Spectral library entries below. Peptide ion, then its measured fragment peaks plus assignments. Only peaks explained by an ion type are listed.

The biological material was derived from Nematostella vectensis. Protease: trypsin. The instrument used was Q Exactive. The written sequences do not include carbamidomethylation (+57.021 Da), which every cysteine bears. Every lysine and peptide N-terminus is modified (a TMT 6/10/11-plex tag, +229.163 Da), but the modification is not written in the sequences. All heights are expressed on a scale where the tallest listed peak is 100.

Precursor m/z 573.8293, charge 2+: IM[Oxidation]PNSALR
1. 315.258=100 a1
2. 175.118=80 y1
3. 230.169=70 cleaved tag
4. 740.402=47 y7-64
5. 343.253=36 b1
6. 795.452=35 b6-64
7. 657.365=28 y6
8. 724.416=24 b5-64
9. 426.290=20 b2-64
10. 158.092=16 y1-17
11. 271.175=15 y2-17
12. 490.288=12 b2
13. 770.403=10 b5-18
14. 637.384=9 b4-64
15. 859.451=9 b6
16. 112.087=7 immonium R-17
17. 359.238=5 y3
Match confidence: 0.99

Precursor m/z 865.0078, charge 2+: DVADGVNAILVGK
1. 230.167=100 cleaved tag
2. 630.322=45 b4
3. 433.292=43 y2
4. 376.271=42 y1
5. 345.193=25 b1
6. 971.486=24 b8
7. 645.442=23 y4
8. 1099.689=21 y9
9. 1084.569=20 b9
10. 532.359=17 y3
11. 786.409=16 b6
12. 687.342=15 b5
13. 444.259=14 b2
14. 1197.655=14 b10
15. 900.450=13 b7
16. 515.296=12 b3
17. 943.602=11 y7
18. 1296.723=10 b11
19. 416.266=10 a2
20. 758.418=8 a6
21. 1285.751=7 y11
Match confidence: 0.99

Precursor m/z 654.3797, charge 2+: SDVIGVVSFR
1. 175.118=100 y1
2. 230.169=94 cleaved tag
3. 432.227=90 b2
4. 701.400=87 b5
5. 800.468=76 b6
6. 876.527=68 y8
7. 120.081=46 immonium F
8. 531.295=44 b3
9. 644.380=27 b4
10. 664.375=26 y6
11. 899.536=25 b7
12. 777.458=25 y7
13. 158.092=22 y1-17
14. 207.112=22 int. SF-28
15. 305.159=19 y2-17
16. 991.552=18 y9
17. 772.474=17 a6
18. 986.568=16 b8
19. 317.201=15 b1
20. 235.107=13 int. SF
21. 968.557=12 b8-18
22. 409.219=11 y3
23. 112.087=10 immonium R-17
Match confidence: 0.99

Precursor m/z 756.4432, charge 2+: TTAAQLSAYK
1. 230.169=100 cleaved tag
2. 376.274=47 y1
3. 702.395=43 b5
4. 697.405=41 y4
5. 574.337=29 b4
6. 503.301=29 b3
7. 331.216=28 b1
8. 539.337=25 y2
9. 810.488=25 y5
10. 815.478=24 b6
11. 610.373=20 y3
12. 432.264=19 b2
13. 1009.583=19 y7
14. 902.510=18 b7
15. 938.547=16 y6
16. 1181.668=15 y9
17. 973.548=13 b8
18. 1080.620=11 y8
19. 303.221=11 a1
20. 1136.608=11 b9
21. 674.400=9 a5
22. 955.538=8 b8-18
23. 475.305=7 a3
24. 884.498=5 b7-18
25. 404.268=5 a2
Match confidence: 0.99

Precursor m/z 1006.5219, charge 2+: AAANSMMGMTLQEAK
1. 230.169=100 cleaved tag
2. 376.275=32 y1
3. 447.312=23 y2
4. 372.243=19 b2
5. 301.206=18 b1
6. 644.355=11 b5
7. 557.323=11 b4
8. 443.280=11 b3
9. 273.212=10 a1
10. 576.352=10 y3
11. 704.410=9 y4
12. 775.391=9 b6
13. 963.454=8 b8
Match confidence: 0.99